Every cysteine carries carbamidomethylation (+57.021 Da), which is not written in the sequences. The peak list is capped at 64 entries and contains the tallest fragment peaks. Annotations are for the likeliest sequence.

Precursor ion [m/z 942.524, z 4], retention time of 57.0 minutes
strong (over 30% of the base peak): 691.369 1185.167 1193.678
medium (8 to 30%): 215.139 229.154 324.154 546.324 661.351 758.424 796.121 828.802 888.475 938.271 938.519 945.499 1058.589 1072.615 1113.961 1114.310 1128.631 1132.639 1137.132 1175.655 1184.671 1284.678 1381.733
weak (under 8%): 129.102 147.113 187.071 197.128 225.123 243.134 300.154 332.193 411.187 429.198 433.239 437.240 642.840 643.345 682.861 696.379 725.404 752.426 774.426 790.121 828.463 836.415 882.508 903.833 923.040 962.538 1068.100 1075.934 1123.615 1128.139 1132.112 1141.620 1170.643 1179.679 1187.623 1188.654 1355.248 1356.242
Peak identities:
y1 +K 147.113
y3 +GQ 332.193
y4 +T 433.239
y5 +L 546.324
y6 +D 661.351
y7 +L 774.426
y8 +N 888.475
y9 +G 945.499
y10 +L 1058.589
y11 +E 1187.623
y12 +P 1284.678
y12^2 642.840
y13 +P 1381.733
y13^2 691.369
y20^2 1068.100
y21^2 +Q 1132.112
y22^2 +I 1188.654
y29^3 1075.934
y32^3 +GEL 1175.655
b2 +EI 243.134
b3 +G 300.154
b4 +E 429.198
b10 1141.620
b12^2 +LH 696.379
b19^3 725.404
b20^2 +V 1137.132
b20^3 758.424
b21^2 +L 1193.678
b21^3 796.121
b22^3 +P 828.463
b24^2 +PE 1355.248
b24^3 903.833
y1-H2O 129.102
y6-H2O 643.345
y13-NH3^2 682.861
b2-H2O 225.123
b4-H2O 411.187
b20-H2O^2 1128.139
b20-NH3^2 1128.631
b21-H2O^2 1184.671
b21-NH3^2 1185.167
a2 215.139
prec-NH3^4 938.271
internal-GE 187.071
internal-PPE 324.154
internal-LPPE 437.240
b22^3 iso1 828.802
prec-NH3^4 iso1 938.519
First choice: EIGELTQLKELHIQGNRLTVLPPELGNLDLTGQK
Match confidence: very strong, 99%
PTMs: none; Matched intensity: 84%; Neutral mass: 3766.067 Da; Order taken from the database: E1-I2, T6-E10, L11-H12, G15-T19, G32-Q33

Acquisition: The material is from Homo sapiens. Proteins were subjected to digestion with trypsin. Note that fragmentation was by HCD.